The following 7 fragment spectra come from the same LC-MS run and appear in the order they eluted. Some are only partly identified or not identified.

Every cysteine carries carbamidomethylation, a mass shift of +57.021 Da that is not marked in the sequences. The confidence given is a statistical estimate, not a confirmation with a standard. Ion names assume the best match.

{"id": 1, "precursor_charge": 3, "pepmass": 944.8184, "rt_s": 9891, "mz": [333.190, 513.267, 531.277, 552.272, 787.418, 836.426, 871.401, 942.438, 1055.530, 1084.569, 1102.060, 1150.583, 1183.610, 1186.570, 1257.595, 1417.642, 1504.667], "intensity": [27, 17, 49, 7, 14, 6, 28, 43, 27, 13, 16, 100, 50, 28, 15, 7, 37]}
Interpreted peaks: {"b5-H2O": 513.267, "b5": 531.277, "y4": 552.272, "y7": 836.426, "b10": 1084.569, "y19^2": 1102.060, "y20^2": 1150.583, "y10": 1183.610}
Peptide call: KAETTPPPVYPESHLSFLANVYNQK isolated at M+2
Assignment confidence: 90%
Formula: C130H196N32O39 | Order not fixed by the main ion series: K1-T5, P7-Y10, P11-L15, S16-L18, A19-V21, Y22-K25

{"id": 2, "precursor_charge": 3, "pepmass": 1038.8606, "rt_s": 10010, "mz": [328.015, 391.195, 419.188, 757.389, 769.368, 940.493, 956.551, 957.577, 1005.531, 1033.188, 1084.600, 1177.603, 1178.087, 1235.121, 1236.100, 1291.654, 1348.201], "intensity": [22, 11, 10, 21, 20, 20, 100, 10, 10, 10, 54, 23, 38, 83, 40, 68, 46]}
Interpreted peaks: {"a4": 391.195, "b4": 419.188, "y9": 956.551, "y10": 1084.600, "y22^2": 1177.603, "y23^2": 1235.121, "y24^2": 1291.654, "y25^2": 1348.201}
Peptide call: TPGYLIDGEYFSASDLATKQPATAEALKR isolated at M+1
Assignment confidence: 60%

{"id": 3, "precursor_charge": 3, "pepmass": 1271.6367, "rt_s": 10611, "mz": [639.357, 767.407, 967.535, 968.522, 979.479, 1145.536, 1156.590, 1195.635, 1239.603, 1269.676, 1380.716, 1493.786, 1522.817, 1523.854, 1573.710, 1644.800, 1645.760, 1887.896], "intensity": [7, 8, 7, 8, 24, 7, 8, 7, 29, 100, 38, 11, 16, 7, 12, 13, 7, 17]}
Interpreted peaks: {"y6": 639.357, "y7": 767.407, "y9": 967.535, "b8": 968.522, "b10": 1156.590, "y11": 1195.635, "b11": 1269.676, "y13": 1380.716, "y14": 1493.786, "b14": 1522.817}
Peptide call: IRVDENLQTSLPGVYAGGDCTALGQDLTVQAVQHGK isolated at M+2
Assignment confidence: 80%
Runners-up: IRVDENLQTSLPGVYAGGDCTALGQ[+0.9840]DLTVQAVQHGK isolated at M+1 (prob. 10%)
A deamidated peptide is hard to tell from a heavier isotope of the unmodified one.

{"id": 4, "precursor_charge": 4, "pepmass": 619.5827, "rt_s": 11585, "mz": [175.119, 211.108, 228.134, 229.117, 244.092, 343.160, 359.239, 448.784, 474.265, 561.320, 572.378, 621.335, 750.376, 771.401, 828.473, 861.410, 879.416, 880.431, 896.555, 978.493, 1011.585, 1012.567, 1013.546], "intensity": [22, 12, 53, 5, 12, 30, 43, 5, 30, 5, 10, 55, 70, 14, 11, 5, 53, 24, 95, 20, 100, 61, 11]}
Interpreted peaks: {"y1": 175.119, "int(LN)": 228.134, "int(DL)": 229.117, "y3": 359.239, "y4": 474.265, "y5": 621.335, "y6": 750.376, "b7": 828.473, "y7-H2O": 861.410, "y7": 879.416, "y8": 978.493}
Peptide call: MKDLLNLLKNQGQVEEFDAIR isolated at M+1
Assignment confidence: 90%
Formula: C108H180N30O34S | Order not fixed by the main ion series: M1-L7, L8-Q13, A19-I20

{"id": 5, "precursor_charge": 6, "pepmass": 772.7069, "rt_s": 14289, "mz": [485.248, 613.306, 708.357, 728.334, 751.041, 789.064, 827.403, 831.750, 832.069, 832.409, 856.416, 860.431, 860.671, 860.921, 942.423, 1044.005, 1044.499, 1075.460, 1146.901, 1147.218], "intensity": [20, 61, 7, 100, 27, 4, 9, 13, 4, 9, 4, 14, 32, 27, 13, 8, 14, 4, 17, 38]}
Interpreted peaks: {"y3": 485.248, "y5": 613.306, "y6": 728.334, "b19^3": 751.041, "y7": 827.403, "b21^3": 831.750, "y8": 942.423, "b29^3": 1146.901}
Peptide call: KLATQALYQWHMAQHSLNEIEAQFRVDNDFTDVDGAYFR isolated at M+3
Assignment confidence: 40%
Runners-up: KLATQALYQWHMAQHSLNEIEAQFRVDN[+0.9840]DFTDVDGAYFR isolated at M+2 (prob. 5%); KLATQALYQWHMAQHSLN[+0.9840]EIEAQFRVDNDFTDVDGAYFR isolated at M+2 (prob. 5%)
A deamidated peptide is hard to tell from a heavier isotope of the unmodified one.

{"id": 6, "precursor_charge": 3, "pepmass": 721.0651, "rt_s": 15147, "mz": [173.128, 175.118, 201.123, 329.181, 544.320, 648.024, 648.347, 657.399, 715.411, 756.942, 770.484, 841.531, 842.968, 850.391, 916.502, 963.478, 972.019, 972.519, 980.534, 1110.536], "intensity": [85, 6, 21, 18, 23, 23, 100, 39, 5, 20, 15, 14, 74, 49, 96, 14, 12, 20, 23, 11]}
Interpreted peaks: {"a2": 173.128, "y1": 175.118, "b2": 201.123, "b3": 329.181, "y6": 715.411, "y13^2": 756.942, "y15^2": 842.968, "y16^2": 916.502, "y17-NH3^2": 972.019, "y17-NH3^2 isotope": 972.519, "y17^2": 980.534}
Peptide call: SLQFGDSLKQLLDALAERR isolated at M+1
Assignment confidence: 90%
Formula: C94H158N28O30 | Order not fixed by the main ion series: S1-L2, G5-D6, S7-D13, A14-R18

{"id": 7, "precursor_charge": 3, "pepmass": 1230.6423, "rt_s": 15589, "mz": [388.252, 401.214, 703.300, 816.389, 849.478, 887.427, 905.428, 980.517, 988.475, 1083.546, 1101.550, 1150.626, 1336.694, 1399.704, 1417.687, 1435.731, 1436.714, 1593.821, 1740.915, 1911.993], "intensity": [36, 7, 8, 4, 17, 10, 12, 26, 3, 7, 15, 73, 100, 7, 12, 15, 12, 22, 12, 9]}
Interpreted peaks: {"y4": 388.252, "int(PFVG)": 401.214, "b8-H2O": 703.300, "b9-H2O": 816.389, "y8": 849.478, "b10-H2O": 887.427, "b10": 905.428, "y9": 980.517, "b11-H2O": 988.475, "b12-H2O": 1101.550, "y11": 1150.626, "y12": 1336.694, "b16-H2O": 1417.687, "b16": 1435.731, "y15": 1593.821, "y16": 1740.915}
Peptide call: TMSSGTGVLATIGSTAPFVGLFGTVWGIMNSFIGIAK isolated at M+1
Assignment confidence: 85%
Formula: C169H266N40O48S2 | Order not fixed by the main ion series: T1-A10, T11-A16, P17-L21, G23-V25, G27-I28, N30-I33, G34-K37

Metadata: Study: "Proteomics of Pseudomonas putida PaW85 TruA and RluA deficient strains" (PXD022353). Sample organism: Pseudomonas putida KT2440. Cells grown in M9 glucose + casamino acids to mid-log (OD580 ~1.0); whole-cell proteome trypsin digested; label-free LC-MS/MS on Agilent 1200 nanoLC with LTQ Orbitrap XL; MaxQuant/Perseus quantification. Recorded for this sample: strain: PaW85 (KT2440 isogenic); material: whole cells; genotype: rluA deletion; medium: M9 glucose + casamino acids; time: mid-log phase. The protease here was trypsin. Mass spectrometer: LTQ Orbitrap XL.